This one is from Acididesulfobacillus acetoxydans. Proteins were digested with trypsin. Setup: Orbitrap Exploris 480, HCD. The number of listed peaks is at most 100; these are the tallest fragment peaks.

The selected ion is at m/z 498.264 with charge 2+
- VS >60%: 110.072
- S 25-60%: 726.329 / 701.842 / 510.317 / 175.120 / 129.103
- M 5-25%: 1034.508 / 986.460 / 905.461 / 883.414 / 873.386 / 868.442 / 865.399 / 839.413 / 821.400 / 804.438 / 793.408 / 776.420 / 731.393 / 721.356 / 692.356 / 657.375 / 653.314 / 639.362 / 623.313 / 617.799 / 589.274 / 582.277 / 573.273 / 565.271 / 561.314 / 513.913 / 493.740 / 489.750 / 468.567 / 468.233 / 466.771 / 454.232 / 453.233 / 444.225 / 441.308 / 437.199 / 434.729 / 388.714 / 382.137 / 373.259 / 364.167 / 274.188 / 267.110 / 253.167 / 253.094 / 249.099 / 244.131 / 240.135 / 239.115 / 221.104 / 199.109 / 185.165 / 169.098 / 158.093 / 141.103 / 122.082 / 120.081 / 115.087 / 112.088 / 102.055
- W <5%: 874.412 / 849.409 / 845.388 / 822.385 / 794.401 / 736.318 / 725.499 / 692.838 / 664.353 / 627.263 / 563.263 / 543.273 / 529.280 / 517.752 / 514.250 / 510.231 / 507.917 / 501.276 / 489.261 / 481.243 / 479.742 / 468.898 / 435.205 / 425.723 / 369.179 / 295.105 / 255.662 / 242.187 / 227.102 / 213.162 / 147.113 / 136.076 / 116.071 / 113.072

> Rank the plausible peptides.
LRYQMER (prob. 99%)

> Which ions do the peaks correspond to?
102.055: imm E
112.088: imm R-NH3
136.076: imm Y
158.093: y1-NH3
175.120: y1
253.167: b2-NH3
435.205: y3
489.261: prec-H2O^2
489.750: prec-NH3^2
561.314: b4
563.263: y4
692.356: b5
726.329: y5
793.408: a6
821.400: b6
865.399: y6-NH3
Likely interfering peptide: VLKDHEPEHPAAEEEHEHVVR, charge 5, m/z 498.25; its peaks: b2 213.162, y2 274.188, y3 373.259, y4 510.317, y5 639.362, y6 776.420, y7 905.461, y8 1034.508